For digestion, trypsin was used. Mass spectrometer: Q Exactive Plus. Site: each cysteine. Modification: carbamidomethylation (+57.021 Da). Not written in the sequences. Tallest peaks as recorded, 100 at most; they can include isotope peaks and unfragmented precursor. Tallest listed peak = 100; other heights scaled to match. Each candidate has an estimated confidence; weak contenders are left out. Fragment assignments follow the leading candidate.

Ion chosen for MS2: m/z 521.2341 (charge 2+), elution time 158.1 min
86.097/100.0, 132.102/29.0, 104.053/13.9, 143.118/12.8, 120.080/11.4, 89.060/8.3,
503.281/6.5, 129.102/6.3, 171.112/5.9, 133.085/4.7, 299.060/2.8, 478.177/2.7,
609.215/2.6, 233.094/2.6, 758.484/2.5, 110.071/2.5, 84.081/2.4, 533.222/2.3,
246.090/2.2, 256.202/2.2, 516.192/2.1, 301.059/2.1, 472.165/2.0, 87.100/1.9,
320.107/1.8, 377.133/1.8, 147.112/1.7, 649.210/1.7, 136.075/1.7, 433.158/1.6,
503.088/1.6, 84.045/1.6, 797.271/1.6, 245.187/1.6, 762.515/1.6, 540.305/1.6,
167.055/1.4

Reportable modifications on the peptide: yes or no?
No, none.

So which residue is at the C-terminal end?
L/I, that is, leucine or isoleucine.

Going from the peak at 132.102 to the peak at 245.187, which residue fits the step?
They sit 113.085 apart, and that matches leucine or isoleucine (L/I) (residue mass 113.084).

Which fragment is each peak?
132.102: y1
245.187: y2
233.094: b2
478.177: b4
609.215: b5
797.271: b7
143.118: internal GL-CO
171.112: internal GL
246.090: internal MN
320.107: internal MMG
86.097: imm(L/I)
104.053: imm(M)
87.100: imm(L/I) iso1

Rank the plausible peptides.
MTMNMMGLL (confident, 98%)